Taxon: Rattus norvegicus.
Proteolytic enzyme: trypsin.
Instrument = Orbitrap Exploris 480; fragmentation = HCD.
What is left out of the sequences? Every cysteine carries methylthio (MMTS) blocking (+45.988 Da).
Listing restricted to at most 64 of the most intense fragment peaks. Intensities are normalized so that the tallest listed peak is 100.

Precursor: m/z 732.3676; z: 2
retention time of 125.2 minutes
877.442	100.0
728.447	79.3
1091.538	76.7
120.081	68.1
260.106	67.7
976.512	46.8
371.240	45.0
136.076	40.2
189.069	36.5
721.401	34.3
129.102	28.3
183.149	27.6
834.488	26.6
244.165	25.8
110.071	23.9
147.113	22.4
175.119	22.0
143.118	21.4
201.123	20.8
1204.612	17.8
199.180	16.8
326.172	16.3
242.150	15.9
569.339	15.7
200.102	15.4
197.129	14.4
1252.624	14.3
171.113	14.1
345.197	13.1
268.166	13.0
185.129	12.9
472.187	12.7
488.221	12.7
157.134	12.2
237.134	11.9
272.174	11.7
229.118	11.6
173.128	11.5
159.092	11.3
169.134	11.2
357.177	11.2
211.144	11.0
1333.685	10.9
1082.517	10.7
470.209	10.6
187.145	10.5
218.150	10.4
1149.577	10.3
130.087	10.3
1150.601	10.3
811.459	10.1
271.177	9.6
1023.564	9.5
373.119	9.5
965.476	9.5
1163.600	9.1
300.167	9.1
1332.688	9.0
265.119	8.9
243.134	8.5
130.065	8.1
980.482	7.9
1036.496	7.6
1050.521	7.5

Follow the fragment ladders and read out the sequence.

Precursor m/z = 732.3676, charge = 2+, neutral mass = 1462.721 Da.

Beginning at water plus a proton (19.018), read the y ions from the C-terminus:
y1 175.119: +156.101 = R
y3 371.240: +196.121 = possibly P + V
y? 728.447: +357.207 = an unassigned stretch
y? 877.442: +148.995 = C(+45.99)
y? 976.512: +99.070 = V
y? 1091.538: +115.026 = D
y? 1204.612: +113.074 = L/I
y? 1332.688: +128.076 = possibly K, or Q, or A + G
From the final y ion to the full peptide (MH+): 131.04 = M

Stepping through the b ions from the N-terminus, beginning from a proton (1.007):
b2 189.069: +188.062 = possibly G + M, or S + T
b3 260.106: +71.037 = A
b5 488.221: +228.115 = possibly D + L/I, or E + V

The complement of y 1332.688 lies 57.02 from b 189.069: G

What the steps support is MGALDVC(357.207 Da)(196.121 Da)R; they leave the rest open. Leu and Ile weigh the same, so both are written L.

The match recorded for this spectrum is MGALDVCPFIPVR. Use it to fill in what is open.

357.207: PFI, 357.205 by calculation
196.121: PV, 196.121 by calculation
Its calculated mass is 1462.713 Da, and the precursor gives 1462.721.

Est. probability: 0.99
Peak labels: y7 = 877.442 | y6 = 728.447 | y9 = 1091.538 | imm. F = 120.081 | b3 = 260.106 | y8 = 976.512 | y3 = 371.240 | b2 = 189.069 | int(IP-CO) = 183.149 | y1 = 175.119 | int(LD-CO) = 201.123 | y10 = 1204.612 | int(GAL) = 242.150 | int(PV) = 197.129 | int(AL) = 185.129 | b5 = 488.221 | int(AL-CO) = 157.134 | int(LD) = 229.118 | int(PV-CO) = 169.134 | int(GALD) = 357.177 | int(IP) = 211.144 | y12+i = 1333.685 | b5-H2O = 470.209 | y12 = 1332.688